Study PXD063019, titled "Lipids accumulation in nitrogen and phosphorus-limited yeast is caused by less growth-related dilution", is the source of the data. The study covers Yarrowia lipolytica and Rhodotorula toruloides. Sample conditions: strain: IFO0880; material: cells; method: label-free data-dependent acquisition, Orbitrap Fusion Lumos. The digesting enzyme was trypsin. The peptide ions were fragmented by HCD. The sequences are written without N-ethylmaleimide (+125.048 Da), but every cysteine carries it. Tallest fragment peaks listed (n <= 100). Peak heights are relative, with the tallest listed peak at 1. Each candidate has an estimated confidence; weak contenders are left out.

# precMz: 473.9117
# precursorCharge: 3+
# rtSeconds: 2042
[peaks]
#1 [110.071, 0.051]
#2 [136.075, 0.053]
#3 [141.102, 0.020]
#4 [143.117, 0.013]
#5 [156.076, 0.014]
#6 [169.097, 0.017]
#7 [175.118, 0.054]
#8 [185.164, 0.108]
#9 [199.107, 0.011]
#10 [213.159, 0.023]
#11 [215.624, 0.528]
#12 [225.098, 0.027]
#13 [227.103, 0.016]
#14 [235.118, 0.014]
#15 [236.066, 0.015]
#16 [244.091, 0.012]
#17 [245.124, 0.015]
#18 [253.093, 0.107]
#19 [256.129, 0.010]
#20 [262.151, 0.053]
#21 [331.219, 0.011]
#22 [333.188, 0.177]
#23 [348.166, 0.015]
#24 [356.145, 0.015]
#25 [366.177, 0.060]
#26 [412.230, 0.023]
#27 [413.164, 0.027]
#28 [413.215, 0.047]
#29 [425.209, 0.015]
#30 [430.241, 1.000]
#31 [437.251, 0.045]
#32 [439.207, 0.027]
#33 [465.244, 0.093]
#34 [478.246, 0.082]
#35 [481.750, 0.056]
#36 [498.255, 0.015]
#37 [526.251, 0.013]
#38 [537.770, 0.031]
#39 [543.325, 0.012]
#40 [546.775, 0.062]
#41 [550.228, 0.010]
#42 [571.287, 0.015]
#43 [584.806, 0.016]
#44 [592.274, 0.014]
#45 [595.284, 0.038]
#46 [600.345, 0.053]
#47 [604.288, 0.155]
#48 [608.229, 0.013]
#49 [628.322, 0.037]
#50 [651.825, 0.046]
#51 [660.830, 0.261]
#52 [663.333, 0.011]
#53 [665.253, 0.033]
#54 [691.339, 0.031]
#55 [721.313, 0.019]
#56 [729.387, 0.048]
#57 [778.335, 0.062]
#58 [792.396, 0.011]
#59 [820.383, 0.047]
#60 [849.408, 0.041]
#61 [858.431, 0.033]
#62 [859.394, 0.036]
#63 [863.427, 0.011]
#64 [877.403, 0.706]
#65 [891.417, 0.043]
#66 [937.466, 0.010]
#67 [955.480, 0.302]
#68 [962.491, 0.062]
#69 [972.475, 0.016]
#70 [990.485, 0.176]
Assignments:
175.118,y1 +R
262.151,y2 +S
333.188,y3 +A
430.241,y4 +P
215.624,y4(2+)
543.325,y5 +L
600.345,y6 +G
729.387,y7 +E
858.431,y8 +E
955.480,y9 +P
478.246,y9(2+)
546.775,y10(2+) +H
604.288,y11(2+) +D
660.830,y12(2+) +L
213.159,b2 +VL
465.244,b4 +DH
691.339,b6 +PE
820.383,b7 +E
877.403,b8 +G
439.207,b8(2+)
990.485,b9 +L
245.124,y2-17
412.230,y4-18
413.215,y4-17
937.466,y9-18
537.770,y10-18(2+)
595.284,y11-18(2+)
651.825,y12-18(2+)
859.394,b8-18
972.475,b9-18
185.164,a2
437.251,a4
849.408,a8
962.491,a9
141.102,int PA-28
169.097,int PA
199.107,int PE-28
225.098,int DH-28
227.103,int PE
235.118,int HP
253.093,int DH
256.129,int PAS
356.145,int PEE
366.177,int LDH
413.164,int PEEG
526.251,int PEEGL
110.071,Imm-H
Putative IDs:
  VLDHPEEGLPASR [almost certain, 99%]
Elemental formula: C61H98N18O21 | Precursor mass error: -1.5 ppm | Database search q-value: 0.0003